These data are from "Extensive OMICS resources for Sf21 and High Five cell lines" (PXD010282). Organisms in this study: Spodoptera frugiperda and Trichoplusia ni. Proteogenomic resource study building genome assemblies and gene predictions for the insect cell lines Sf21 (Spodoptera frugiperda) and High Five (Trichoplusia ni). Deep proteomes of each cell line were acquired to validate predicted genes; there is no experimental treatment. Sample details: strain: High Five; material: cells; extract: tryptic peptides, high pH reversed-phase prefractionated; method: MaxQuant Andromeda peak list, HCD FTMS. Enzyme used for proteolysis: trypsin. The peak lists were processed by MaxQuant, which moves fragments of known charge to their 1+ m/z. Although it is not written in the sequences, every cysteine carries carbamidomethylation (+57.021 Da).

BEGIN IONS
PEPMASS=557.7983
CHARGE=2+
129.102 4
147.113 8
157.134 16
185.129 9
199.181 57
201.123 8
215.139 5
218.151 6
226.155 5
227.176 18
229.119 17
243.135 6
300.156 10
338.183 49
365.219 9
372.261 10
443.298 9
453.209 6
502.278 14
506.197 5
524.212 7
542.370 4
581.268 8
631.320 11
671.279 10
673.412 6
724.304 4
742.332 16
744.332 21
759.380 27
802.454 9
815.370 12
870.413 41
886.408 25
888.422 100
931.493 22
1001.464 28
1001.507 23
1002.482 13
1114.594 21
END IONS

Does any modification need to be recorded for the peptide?
No, none to report.

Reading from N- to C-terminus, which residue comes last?
K = lysine.

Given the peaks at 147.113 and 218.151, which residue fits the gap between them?
Delta = 71.038; match: alanine (A) (residue mass 71.037).

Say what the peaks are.
y1 = 147.113; y2 = 218.151; y3 = 365.219; y4 = 502.278; y5 = 631.320; y6 = 759.380; y7 = 888.422; y8 = 1001.507; b2 = 227.176; y1-H2O = 129.102; y2-NH3 = 201.123; y7-H2O = 870.413; a2 = 199.181; precursor = 1114.594; int LE-CO = 215.139; int LE = 243.135; int EQEH = 524.212

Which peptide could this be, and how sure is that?
#1 LLEQEHFAK - 99%

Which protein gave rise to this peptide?
Spectrin alpha chain isoform X1 (LOC118262349, A0A9R0DVP7, Spodoptera frugiperda), residues 642 to 650 (other genes whose proteins hold it: 1).